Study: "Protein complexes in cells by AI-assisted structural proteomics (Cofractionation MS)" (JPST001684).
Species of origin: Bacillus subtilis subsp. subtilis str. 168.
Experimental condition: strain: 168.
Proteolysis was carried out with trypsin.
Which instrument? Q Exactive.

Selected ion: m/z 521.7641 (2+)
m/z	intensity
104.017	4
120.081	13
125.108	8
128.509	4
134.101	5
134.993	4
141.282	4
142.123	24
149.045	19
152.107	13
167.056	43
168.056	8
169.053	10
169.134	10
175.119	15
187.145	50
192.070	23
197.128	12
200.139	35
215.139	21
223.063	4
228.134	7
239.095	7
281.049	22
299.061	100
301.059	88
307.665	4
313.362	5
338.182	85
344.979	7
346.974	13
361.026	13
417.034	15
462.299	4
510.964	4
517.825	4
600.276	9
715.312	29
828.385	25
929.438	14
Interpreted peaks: 120.081 -> imm. F; 175.119 -> y(1); 187.145 -> a(2); 197.128 -> b(2)-18; 215.139 -> b(2); 338.182 -> y(2); 600.276 -> y(4); 715.312 -> y(5); 828.385 -> y(6); 929.438 -> y(7)
Candidate peptides:
1) LTIDFDYR | confident
Modifications: none | Elemental formula: C48H71N11O15 | Calculated monoisotopic mass: 1041.5131 Da | Share of listed intensity explained: 35% | Backbone bonds with an ion: 6 of 7 | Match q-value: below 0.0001 | Source protein: Surfactin synthase subunit 1 (srfAA, P27206) | Observed mass: 1041.514 Da | Stretches of unproven order: F5-D6